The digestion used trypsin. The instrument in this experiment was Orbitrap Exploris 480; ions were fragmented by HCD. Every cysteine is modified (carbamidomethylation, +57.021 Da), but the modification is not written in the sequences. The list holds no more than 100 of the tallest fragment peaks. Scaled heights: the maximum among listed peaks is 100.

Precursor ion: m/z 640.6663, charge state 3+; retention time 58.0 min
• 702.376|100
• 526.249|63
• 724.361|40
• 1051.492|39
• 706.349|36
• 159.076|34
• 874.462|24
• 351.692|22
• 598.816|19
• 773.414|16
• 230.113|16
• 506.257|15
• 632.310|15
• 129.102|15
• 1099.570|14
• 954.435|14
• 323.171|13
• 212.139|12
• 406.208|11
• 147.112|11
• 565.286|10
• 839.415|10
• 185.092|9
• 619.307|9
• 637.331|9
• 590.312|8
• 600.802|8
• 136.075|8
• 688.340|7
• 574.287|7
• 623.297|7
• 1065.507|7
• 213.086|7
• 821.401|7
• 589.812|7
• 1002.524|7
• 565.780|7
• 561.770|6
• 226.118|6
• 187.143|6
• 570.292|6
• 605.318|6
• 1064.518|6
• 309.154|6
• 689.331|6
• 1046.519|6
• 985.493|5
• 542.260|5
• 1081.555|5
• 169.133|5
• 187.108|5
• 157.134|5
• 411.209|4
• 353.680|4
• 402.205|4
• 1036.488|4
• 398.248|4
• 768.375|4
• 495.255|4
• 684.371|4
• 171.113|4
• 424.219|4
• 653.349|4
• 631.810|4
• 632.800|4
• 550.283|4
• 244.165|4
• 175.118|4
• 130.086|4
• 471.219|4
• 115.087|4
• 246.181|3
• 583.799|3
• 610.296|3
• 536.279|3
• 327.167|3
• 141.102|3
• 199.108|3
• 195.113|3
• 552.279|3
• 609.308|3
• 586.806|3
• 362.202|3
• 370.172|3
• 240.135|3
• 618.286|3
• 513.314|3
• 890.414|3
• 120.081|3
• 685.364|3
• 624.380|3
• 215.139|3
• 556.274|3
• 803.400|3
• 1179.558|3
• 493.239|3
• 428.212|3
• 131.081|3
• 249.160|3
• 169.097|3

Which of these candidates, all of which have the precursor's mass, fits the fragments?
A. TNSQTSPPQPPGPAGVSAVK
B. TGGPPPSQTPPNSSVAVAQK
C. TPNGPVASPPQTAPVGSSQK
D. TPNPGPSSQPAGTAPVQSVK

Choice C, TPNGPVASPPQTAPVGSSQK. Count the b and y ions that match: 2 for A, 2 for B, 17 for C and 3 for D.

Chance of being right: 0.99
Peaks accounted for:
702.38 y7
724.36 b8
706.35 b8-H2O
874.46 y9
351.69 y7++
598.82 y12++
773.41 y8
506.26 y5
129.10 y1-H2O
1099.57 y11
323.17 int PPQ
147.11 y1
185.09 int SP
637.33 b7
590.31 y12-H2O++ iso1
589.81 y12-H2O++
1002.52 y10
226.12 int PQ
605.32 y6
1046.52 b11
985.49 y10-NH3
1081.56 y11-H2O
495.26 int PPQTA
684.37 y7-H2O
171.11 a2
424.22 int PPQT
550.28 y11++
130.09 y1-NH3
536.28 int PNGPVA
141.10 int AP-CO
199.11 b2
195.11 int PP
362.20 y3
370.17 b4
556.27 int PVGSSQ
803.40 b9-H2O
428.21 int PVGSS
169.10 int AP
Further peaks fit a co-eluting peptide: TGAPDADYETLK, charge 2, m/z 640.80; its peaks: b2 159.08, b3 230.11, b4 327.17, y5 653.35, y6 768.38, y7 839.42, y8 954.44, y9 1051.49